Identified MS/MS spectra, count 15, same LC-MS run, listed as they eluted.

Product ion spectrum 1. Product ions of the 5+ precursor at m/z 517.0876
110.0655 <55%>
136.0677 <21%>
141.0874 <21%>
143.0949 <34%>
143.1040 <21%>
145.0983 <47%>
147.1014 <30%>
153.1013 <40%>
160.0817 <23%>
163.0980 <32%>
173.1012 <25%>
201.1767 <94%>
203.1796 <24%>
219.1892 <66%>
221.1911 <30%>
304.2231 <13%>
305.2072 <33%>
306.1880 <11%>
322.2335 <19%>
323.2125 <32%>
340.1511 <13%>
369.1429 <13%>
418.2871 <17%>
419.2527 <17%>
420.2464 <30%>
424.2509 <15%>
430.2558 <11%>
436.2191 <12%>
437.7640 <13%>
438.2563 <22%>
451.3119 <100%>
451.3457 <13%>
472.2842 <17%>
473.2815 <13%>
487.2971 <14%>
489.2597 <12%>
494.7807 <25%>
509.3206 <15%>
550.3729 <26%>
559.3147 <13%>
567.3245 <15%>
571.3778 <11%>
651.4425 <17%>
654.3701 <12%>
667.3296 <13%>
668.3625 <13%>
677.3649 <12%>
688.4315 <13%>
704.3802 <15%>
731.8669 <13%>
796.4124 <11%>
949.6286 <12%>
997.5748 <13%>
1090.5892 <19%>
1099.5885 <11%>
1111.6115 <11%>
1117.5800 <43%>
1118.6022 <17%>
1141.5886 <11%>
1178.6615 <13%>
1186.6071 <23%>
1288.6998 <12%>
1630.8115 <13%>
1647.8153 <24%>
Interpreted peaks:
* 451.3119 = y1
* 1117.5800 = b7
* 494.7807 = b6++
* 1647.8153 = b12
* 1186.6071 = b8-H2O
* 651.4425 = y3
* 419.2527 = b1
* 437.7640 = b5++
* 688.4315 = b3
* 667.3296 = b9++
* 731.8669 = b10++
* 1099.5885 = b7-H2O
Putative IDs: {"[iTRAQ8plex]-NLRGENESEEQGAIVTVK[iTRAQ8plex]": "near certain, 99%"}
Precursor mass error: +1.8 ppm | Explained intensity: 22% | Order not shown by the fragments: L2-R3, G4-E5, S8-E9, Q11-G12, A13-V15, T16-V17

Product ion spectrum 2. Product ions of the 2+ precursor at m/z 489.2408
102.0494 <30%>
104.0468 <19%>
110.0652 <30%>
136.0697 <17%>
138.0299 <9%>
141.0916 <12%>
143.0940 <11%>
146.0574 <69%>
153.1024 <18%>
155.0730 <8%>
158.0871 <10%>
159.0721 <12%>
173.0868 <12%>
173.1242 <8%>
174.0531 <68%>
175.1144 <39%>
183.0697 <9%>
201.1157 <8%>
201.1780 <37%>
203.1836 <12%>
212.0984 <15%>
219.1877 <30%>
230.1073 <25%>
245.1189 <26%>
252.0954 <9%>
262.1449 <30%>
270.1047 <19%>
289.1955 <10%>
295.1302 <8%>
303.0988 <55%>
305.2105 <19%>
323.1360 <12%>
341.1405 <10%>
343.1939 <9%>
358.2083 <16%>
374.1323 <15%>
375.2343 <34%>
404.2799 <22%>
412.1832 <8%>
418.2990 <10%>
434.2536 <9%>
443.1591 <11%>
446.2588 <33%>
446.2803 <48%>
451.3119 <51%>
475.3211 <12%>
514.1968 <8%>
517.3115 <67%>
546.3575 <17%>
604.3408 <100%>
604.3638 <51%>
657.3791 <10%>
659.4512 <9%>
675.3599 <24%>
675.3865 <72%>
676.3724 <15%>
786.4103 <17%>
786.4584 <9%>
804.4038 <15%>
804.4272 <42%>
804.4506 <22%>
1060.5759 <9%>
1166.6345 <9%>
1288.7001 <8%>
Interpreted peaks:
* 604.3408 = y6
* 675.3865 = y7
* 517.3115 = y5
* 303.0988 = b2
* 446.2803 = y4
* 804.4272 = y8
* 375.2343 = y3
* 786.4103 = y8-H2O
* 358.2083 = y3-NH3
* 374.1323 = b3
* 443.1591 = b4-H2O
* 657.3791 = y7-H2O
* 514.1968 = b5-H2O
Putative IDs: {"[Acetyl]-MEASAALSR": "near certain, 99%"}
Precursor mass error: +2.3 ppm | Explained intensity: 33% | From protein: 6-phosphogluconate dehydrogenase, decarboxylating (Ahy_A04g020728, A0A445DIG0) | Protein's organism: Arachis hypogaea | Order not shown by the fragments: L7-R9

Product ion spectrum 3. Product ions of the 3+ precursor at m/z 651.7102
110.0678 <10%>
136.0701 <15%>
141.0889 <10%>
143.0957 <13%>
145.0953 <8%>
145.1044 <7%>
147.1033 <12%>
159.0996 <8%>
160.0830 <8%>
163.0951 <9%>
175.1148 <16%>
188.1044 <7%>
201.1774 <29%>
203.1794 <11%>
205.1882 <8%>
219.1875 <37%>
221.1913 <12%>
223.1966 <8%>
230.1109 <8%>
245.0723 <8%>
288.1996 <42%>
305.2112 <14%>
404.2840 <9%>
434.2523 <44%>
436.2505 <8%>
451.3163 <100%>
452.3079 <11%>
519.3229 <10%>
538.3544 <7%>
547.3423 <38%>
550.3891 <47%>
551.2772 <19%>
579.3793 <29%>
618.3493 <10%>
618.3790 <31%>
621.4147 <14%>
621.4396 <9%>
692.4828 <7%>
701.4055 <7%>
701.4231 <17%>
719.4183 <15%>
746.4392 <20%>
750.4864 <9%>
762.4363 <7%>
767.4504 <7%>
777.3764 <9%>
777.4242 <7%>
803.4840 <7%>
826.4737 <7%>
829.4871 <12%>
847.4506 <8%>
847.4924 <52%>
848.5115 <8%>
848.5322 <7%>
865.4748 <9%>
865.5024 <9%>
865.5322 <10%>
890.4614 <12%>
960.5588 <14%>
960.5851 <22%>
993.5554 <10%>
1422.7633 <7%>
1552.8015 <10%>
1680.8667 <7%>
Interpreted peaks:
* 451.3163 = y1
* 847.4924 = b5
* 550.3891 = y2
* 434.2523 = b1
* 547.3423 = b2
* 618.3790 = b3
* 719.4183 = b4
* 305.2112 = whole tag
* 621.4147 = y3
* 960.5588 = b6
* 829.4871 = b5-H2O
* 993.5554 = y6
* 865.5024 = y5
* 701.4055 = b4-H2O
Putative IDs: {"[iTRAQ8plex]-ELATQIQDEAVK[iTRAQ8plex]": "near certain, 99%"}
Precursor mass error: +2.5 ppm | Explained intensity: 41% | Order not shown by the fragments: D8-E9

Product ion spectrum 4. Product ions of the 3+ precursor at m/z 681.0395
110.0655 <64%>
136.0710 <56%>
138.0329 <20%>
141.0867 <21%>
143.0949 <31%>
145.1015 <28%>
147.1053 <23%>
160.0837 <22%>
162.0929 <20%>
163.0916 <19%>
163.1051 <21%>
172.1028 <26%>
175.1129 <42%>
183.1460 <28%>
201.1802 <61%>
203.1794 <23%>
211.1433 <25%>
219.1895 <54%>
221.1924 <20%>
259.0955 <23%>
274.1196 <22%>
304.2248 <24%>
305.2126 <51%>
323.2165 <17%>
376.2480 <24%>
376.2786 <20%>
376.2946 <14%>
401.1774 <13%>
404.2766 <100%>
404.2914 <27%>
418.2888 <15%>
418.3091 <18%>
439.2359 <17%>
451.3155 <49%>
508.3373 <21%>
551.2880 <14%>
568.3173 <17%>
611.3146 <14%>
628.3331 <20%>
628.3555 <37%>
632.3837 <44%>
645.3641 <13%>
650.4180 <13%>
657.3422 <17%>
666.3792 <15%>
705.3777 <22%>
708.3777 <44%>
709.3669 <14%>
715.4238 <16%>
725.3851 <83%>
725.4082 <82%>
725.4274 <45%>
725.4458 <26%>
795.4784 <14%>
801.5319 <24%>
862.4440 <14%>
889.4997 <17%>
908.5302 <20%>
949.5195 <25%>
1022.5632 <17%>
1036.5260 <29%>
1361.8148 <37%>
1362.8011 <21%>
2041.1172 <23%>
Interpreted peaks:
* 404.2766 = b1
* 725.3851 = y6
* 628.3331 = y5
* 376.2786 = a1
* 862.4440 = y7
* 611.3146 = y5-NH3
* 401.1774 = y3-NH3
Putative IDs: {"[iTRAQ8plex]-VPMPLYSSHPPLNER": "very likely, 90%"}
Precursor mass error: +9.7 ppm | Explained intensity: 14% | Order not shown by the fragments: P2-S8, P11-R15

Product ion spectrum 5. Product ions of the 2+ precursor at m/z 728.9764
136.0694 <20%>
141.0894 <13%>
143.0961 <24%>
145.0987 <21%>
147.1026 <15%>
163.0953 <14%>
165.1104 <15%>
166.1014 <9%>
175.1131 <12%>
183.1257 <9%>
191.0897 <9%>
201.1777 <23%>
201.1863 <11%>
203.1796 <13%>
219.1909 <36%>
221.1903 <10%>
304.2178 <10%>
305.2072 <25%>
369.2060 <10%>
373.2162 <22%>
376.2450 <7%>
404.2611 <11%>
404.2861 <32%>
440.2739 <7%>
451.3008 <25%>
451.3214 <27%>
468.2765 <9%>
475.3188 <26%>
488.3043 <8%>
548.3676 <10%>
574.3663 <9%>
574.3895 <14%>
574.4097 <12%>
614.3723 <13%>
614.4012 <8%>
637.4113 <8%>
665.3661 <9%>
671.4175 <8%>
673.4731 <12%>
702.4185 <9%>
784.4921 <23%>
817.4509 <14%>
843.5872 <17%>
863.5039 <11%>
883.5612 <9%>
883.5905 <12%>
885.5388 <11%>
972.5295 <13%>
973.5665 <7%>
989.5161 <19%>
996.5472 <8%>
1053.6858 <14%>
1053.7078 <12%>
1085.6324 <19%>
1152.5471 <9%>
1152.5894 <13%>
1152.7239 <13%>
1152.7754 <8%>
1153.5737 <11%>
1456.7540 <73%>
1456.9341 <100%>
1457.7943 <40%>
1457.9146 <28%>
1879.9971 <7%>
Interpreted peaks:
* 404.2861 = b1
* 451.3214 = y1
* 475.3188 = b2
* 784.4921 = y4
* 574.3895 = b3
* 883.5612 = y5
Putative IDs: {"[iTRAQ8plex]-VAVVGIYK[iTRAQ8plex]": "very likely, 90%"}
Precursor mass error: +7.4 ppm | Explained intensity: 12% | Order not shown by the fragments: G5-Y7

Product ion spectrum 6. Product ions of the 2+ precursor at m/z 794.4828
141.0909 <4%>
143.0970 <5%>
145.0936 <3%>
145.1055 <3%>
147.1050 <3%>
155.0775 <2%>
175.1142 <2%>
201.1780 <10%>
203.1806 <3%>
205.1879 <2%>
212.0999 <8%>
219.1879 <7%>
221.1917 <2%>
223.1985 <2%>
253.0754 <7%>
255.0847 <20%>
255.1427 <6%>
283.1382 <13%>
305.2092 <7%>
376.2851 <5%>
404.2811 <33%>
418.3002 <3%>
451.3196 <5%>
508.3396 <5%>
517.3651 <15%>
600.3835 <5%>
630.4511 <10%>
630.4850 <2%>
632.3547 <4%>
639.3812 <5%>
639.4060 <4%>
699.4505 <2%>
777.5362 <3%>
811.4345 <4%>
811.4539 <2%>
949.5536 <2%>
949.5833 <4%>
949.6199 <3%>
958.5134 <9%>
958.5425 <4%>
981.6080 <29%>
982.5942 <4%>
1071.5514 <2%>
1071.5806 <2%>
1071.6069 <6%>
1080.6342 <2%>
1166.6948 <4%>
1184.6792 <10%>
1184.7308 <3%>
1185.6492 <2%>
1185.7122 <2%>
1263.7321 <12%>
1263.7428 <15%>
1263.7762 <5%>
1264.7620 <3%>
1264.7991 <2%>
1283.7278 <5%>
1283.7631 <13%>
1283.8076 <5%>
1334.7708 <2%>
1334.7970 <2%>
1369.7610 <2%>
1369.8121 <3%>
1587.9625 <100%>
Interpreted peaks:
* 404.2811 = b1
* 517.3651 = b2
* 1184.6792 = y8
* 630.4511 = b3
* 508.3396 = y2
* 376.2851 = a1
* 639.3812 = y3
* 451.3196 = y1
* 811.4345 = y5
* 1071.5806 = y7
Putative IDs: {"[iTRAQ8plex]-VIIFGDMGK[iTRAQ8plex]": "near certain, 99%"}
Precursor mass error: +12.3 ppm | Explained intensity: 20% | Order not shown by the fragments: G5-D6

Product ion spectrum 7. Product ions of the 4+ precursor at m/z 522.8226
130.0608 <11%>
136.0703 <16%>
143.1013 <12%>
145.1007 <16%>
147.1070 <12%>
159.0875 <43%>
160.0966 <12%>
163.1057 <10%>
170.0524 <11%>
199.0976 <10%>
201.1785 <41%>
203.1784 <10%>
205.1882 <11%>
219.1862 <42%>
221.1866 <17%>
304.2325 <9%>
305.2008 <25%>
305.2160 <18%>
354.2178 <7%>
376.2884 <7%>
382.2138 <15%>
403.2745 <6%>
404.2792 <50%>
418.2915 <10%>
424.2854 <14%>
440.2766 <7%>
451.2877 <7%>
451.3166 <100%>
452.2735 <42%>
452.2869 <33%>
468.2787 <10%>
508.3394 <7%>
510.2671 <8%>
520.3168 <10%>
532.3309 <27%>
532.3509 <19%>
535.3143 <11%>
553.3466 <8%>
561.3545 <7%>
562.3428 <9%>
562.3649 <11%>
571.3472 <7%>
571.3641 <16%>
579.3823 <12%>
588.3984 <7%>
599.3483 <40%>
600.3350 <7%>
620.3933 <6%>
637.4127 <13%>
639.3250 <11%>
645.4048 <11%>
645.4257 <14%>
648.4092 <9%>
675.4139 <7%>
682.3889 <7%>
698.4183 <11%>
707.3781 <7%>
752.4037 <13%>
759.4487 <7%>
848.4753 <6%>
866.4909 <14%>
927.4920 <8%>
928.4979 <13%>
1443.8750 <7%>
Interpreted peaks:
* 451.3166 = y1
* 404.2792 = b1
* 532.3309 = b2
* 645.4257 = b3
* 579.3823 = y2
* 562.3428 = y2-NH3
* 510.2671 = int. PGLNQ
* 376.2884 = a1
* 1443.8750 = y10
* 403.2745 = y4++
Putative IDs: {"[iTRAQ8plex]-VQLPGLNQELLQK[iTRAQ8plex]": "near certain, 98%"}
Precursor mass error: +2.3 ppm | Explained intensity: 24% | From protein: AAA+ ATPase domain-containing protein (Ahy_A03g010386, A0A445DM32) | Protein's organism: Arachis hypogaea | Order not shown by the fragments: P4-E9

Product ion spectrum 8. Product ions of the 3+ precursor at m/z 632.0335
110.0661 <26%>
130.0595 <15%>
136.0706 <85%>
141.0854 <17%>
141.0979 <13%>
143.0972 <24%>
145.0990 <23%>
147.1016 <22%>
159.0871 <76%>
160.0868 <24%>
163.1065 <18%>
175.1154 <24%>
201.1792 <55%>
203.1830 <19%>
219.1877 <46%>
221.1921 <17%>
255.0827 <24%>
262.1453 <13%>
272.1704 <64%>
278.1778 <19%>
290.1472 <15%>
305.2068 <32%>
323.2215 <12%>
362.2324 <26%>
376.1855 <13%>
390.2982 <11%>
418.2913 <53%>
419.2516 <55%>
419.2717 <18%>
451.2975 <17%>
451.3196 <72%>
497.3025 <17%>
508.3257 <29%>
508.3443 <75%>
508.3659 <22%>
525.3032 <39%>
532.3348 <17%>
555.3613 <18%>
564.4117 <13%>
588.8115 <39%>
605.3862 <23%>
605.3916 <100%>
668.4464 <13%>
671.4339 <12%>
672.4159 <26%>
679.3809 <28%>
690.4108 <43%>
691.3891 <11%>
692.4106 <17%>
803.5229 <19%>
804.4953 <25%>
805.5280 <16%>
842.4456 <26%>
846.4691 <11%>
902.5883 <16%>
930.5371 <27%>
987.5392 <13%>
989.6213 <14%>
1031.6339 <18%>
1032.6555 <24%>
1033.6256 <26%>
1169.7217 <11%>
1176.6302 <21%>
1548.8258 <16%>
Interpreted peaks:
* 605.3916 = y3
* 508.3443 = y2
* 451.3196 = y1
* 418.2913 = b1
* 588.8115 = b7++
* 930.5371 = b5
* 278.1778 = b2++
* 555.3613 = b2
* 668.4464 = b3
* 376.1855 = int. LFD
* 390.2982 = a1
Putative IDs: {"[iTRAQ8plex]-IHLFDMDIPGK[iTRAQ8plex]": "near certain, 99%"}
Precursor mass error: +7.5 ppm | Explained intensity: 25% | Order not shown by the fragments: F4-D5, M6-D7

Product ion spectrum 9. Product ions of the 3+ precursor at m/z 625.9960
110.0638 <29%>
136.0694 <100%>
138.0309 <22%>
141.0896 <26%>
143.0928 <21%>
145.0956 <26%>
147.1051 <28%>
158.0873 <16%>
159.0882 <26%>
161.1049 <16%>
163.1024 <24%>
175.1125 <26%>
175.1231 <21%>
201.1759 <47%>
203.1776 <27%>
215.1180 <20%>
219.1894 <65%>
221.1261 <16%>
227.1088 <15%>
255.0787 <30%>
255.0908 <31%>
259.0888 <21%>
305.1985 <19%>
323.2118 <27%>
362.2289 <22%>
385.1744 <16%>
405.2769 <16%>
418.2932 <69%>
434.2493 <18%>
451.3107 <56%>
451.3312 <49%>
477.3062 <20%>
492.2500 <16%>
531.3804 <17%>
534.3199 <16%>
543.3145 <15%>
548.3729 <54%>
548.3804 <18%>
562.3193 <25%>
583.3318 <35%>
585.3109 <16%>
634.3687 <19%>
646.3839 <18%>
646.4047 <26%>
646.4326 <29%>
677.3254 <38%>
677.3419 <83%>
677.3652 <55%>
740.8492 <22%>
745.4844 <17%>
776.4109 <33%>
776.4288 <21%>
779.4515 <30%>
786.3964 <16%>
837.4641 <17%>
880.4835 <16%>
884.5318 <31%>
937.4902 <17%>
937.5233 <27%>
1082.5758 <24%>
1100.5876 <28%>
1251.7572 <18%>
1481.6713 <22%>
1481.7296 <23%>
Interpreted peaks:
* 677.3419 = b4
* 776.4109 = b5
* 562.3193 = b3
* 362.2289 = b1
* 937.4902 = y8
* 880.4835 = y7
* 405.2769 = a2
* 534.3199 = a3
Putative IDs: {"[iTRAQ8plex]-GAEDVYGTFNVLMR": "very likely, 90%"}
Precursor mass error: +8.4 ppm | Explained intensity: 13% | Order not shown by the fragments: A2-E3, T8-R14

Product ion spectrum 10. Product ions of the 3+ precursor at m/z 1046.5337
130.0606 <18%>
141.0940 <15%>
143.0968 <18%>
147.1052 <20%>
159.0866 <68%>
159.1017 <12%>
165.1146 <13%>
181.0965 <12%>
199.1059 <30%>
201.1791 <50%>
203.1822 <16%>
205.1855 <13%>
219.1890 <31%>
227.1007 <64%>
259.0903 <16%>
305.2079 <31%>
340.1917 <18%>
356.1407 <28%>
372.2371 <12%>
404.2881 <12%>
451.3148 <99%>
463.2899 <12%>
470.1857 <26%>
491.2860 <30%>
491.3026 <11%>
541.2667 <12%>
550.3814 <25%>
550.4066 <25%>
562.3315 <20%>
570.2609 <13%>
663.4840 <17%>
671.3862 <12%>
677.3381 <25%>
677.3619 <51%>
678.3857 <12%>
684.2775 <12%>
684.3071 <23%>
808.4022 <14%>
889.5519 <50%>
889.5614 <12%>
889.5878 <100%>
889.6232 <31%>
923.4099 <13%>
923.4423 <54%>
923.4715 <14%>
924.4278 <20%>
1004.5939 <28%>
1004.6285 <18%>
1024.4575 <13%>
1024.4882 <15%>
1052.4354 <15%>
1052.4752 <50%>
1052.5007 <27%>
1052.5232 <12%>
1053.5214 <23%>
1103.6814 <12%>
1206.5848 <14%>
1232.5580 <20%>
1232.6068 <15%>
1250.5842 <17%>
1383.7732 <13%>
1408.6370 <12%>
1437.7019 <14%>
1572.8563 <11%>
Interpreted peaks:
* 451.3148 = y1
* 677.3619 = b3
* 1052.4752 = b6
* 491.2860 = b1
* 1004.5939 = y6
* 550.3814 = y2
* 1232.5580 = b8-H2O
* 562.3315 = b2
* 1250.5842 = b8
* 808.4022 = b4
* 923.4099 = b5
* 1103.6814 = y7
* 463.2899 = a1
* 889.5614 = y5
* 1572.8563 = y11
Putative IDs: {"[iTRAQ8plex]-WADMDEPTWEPEENVDPELVK[iTRAQ8plex]": "near certain, 99%"}
Precursor mass error: +20.1 ppm | Explained intensity: 27% | Order not shown by the fragments: P7-T8, W9-E10, P11-N14, P17-L19

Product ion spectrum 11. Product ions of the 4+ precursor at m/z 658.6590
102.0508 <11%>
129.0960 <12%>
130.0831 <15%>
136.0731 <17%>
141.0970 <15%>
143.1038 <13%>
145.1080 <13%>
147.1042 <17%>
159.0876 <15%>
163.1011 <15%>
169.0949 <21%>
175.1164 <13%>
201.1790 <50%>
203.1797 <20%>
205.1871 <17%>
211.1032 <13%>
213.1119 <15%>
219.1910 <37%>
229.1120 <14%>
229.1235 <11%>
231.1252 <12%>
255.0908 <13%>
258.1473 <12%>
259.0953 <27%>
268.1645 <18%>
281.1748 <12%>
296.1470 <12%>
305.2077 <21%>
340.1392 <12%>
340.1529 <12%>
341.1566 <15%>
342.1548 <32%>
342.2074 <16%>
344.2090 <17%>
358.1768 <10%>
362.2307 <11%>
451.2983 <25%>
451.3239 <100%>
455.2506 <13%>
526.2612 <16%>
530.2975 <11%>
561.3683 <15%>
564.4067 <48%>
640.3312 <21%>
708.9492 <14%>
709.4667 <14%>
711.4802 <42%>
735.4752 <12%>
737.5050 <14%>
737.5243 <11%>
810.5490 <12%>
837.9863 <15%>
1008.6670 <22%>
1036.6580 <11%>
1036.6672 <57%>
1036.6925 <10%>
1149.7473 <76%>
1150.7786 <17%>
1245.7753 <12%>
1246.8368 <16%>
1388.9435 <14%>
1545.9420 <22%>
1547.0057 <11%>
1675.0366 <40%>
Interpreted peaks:
* 451.3239 = y1
* 1149.7473 = b5
* 564.4067 = y2
* 711.4802 = y3
* 1545.9420 = b9
* 1008.6670 = a4
* 268.1645 = int. PAV
* 837.9863 = b10++
* 737.5050 = b1
* 708.9492 = b8++
* 810.5490 = y4
* 1036.6580 = b4
Putative IDs: {"[iTRAQ8plex]-K[iTRAQ8plex]IGEIPAVEEFVFLK[iTRAQ8plex]": "near certain, 99%"}
Precursor mass error: +9.6 ppm | Explained intensity: 30% | Order not shown by the fragments: I2-E4, P6-V8

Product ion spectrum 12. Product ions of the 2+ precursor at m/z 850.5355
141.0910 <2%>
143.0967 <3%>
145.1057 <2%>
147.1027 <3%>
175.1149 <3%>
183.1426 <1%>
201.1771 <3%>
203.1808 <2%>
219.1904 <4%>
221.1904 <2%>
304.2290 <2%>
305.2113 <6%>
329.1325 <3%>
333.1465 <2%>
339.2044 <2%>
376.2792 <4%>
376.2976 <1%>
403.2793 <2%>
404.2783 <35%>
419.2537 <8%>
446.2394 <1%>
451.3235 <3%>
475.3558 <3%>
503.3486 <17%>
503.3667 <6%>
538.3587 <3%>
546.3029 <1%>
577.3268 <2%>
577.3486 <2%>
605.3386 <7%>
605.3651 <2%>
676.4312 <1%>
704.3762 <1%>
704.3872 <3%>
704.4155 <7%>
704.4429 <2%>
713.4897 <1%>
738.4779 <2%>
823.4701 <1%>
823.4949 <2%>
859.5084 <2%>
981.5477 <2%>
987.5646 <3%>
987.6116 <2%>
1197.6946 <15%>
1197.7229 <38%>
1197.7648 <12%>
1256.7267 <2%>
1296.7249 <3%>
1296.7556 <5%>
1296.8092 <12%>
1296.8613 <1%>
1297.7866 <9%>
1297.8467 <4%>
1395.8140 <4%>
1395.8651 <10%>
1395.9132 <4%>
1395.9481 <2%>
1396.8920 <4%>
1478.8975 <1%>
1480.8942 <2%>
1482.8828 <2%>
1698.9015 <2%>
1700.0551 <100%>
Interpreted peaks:
* 404.2783 = b1
* 503.3486 = b2
* 1197.6946 = y11
* 305.2113 = whole tag
* 1296.7556 = y12
* 376.2792 = a1
* 475.3558 = a2
* 987.5646 = y9
* 859.5084 = y8
* 339.2044 = int. PIQ
* 713.4897 = b4
* 546.3029 = y5
Putative IDs: {"[iTRAQ8plex]-VVPIQSLLQSVGR": "very likely, 90%"}
Precursor mass error: +15.6 ppm | Explained intensity: 24% | Order not shown by the fragments: P3-I4, S6-L8, Q9-R13

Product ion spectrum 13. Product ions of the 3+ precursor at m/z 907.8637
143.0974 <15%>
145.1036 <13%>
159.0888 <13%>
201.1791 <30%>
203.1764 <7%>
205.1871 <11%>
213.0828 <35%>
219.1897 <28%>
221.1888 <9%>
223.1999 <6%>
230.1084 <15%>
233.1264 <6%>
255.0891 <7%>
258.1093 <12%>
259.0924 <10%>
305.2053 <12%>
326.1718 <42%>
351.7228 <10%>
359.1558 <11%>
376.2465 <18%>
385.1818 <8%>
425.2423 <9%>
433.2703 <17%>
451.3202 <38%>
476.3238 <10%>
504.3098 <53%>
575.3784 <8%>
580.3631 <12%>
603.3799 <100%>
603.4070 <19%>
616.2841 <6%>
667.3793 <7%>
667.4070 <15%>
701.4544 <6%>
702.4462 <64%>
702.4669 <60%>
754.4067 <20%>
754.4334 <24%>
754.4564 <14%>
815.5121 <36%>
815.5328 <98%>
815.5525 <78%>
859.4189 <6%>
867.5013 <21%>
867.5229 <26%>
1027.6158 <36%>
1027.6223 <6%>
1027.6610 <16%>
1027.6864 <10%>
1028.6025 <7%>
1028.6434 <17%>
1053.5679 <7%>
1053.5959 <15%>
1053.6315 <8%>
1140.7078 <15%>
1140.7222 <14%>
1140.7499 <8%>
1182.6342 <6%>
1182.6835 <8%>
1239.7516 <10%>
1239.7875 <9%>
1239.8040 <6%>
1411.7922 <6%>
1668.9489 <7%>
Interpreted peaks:
* 603.3799 = b4
* 815.5328 = b6
* 702.4462 = b5
* 504.3098 = b3
* 326.1718 = int. LPD
* 451.3202 = y1
* 1027.6158 = b8
* 754.4334 = y4
* 867.5013 = y5
* 376.2465 = b1
* 433.2703 = b2
* 1140.7078 = b9
* 1053.5959 = y6
* 159.0888 = imm. W
* 580.3631 = y2
* 258.1093 = int. QE
* 359.1558 = int. TQE
* 1239.7516 = b10
* 425.2423 = int. VLPD
* 1668.9489 = b14
* 1182.6342 = y7
Putative IDs: {"[iTRAQ8plex]-AGAVVLPDLVATQEWLSSEK[iTRAQ8plex]": "near certain, 99%"}
Precursor mass error: +17.7 ppm | Explained intensity: 49% | Order not shown by the fragments: P7-D8, A11-Q13

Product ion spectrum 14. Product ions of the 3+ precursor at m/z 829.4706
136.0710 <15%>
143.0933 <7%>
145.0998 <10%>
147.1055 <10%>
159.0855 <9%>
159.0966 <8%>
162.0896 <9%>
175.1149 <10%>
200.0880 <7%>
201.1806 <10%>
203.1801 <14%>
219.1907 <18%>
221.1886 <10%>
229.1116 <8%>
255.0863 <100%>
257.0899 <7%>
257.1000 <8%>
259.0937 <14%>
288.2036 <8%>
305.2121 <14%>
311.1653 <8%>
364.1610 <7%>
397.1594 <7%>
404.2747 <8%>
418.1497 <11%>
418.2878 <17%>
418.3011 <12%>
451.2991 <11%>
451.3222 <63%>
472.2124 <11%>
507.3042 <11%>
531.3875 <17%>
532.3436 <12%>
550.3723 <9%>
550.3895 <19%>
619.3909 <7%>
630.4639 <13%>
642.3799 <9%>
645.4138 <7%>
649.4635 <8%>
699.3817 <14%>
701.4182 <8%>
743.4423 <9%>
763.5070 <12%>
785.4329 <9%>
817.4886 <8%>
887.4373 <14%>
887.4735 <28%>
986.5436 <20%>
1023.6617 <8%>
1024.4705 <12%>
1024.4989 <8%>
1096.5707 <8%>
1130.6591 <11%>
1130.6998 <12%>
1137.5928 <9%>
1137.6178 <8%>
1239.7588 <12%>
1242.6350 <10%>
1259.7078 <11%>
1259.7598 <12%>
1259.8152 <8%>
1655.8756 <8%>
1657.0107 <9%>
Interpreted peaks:
* 887.4373 = y9
* 699.3817 = y7
* 305.2121 = whole tag
* 532.3436 = b2
* 1130.6591 = b8
* 1259.7078 = b9
* 1096.5707 = y11-H2O
* 288.2036 = y2
* 645.4138 = b3
Putative IDs: {"[iTRAQ8plex]-NLLGDTIVEIQVGMGPAGELR": "very likely, 90%"}
Precursor mass error: +15.4 ppm | Explained intensity: 12% | From protein: Beta-amylase (Ahy_A05g022621, A0A445D153) | Protein's organism: Arachis hypogaea | Order not shown by the fragments: N1-L2, G4-V8, I10-V12, G13-M14, G15-E19, L20-R21

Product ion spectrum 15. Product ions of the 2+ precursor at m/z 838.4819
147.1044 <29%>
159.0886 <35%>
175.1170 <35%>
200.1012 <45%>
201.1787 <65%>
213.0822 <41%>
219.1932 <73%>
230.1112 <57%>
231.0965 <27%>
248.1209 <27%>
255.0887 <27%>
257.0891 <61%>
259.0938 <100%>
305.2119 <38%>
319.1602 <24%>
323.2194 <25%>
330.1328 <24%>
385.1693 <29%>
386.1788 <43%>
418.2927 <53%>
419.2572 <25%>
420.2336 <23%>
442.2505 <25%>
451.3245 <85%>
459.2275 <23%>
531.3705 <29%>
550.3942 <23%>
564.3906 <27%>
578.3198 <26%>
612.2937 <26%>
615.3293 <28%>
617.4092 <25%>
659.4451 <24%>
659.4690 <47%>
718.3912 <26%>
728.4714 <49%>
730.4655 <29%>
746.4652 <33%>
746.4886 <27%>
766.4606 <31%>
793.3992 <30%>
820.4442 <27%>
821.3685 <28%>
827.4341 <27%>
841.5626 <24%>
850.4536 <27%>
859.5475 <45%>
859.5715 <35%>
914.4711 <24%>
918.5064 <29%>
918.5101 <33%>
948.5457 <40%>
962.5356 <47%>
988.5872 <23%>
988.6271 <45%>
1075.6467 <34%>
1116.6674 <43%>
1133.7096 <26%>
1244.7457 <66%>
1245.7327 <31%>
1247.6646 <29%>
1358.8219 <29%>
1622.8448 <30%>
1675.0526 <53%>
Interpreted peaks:
* 230.1112 = y2-H2O
* 418.2927 = b1
* 728.4714 = b4-H2O
* 859.5475 = b5
* 1116.6674 = b7
* 305.2119 = whole tag
* 746.4652 = b4
* 531.3705 = b2
* 231.0965 = y2-NH3
* 248.1209 = y2
* 319.1602 = y3
* 659.4451 = b3
* 988.5872 = b6
Putative IDs: {"[iTRAQ8plex]-LLQSIEQQIAQT": "near certain, 99%"}
Precursor mass error: +2.0 ppm | Explained intensity: 20% | From protein: Phagocyte signaling-impaired protein (Ahy_B07g087114, A0A444YB92) | Protein's organism: Arachis hypogaea | Order not shown by the fragments: Q8-I9, Q11-T12

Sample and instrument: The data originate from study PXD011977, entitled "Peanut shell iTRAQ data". Species of origin: Arachis hypogaea. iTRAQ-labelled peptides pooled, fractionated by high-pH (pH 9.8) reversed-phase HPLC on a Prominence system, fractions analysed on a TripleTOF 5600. The sample: run type: fraction series; material: shell; extract: high-pH reversed-phase peptide fraction; itraq channels: mixed treatment conditions. The proteins underwent trypsin digestion. The data come from TripleTOF 5600.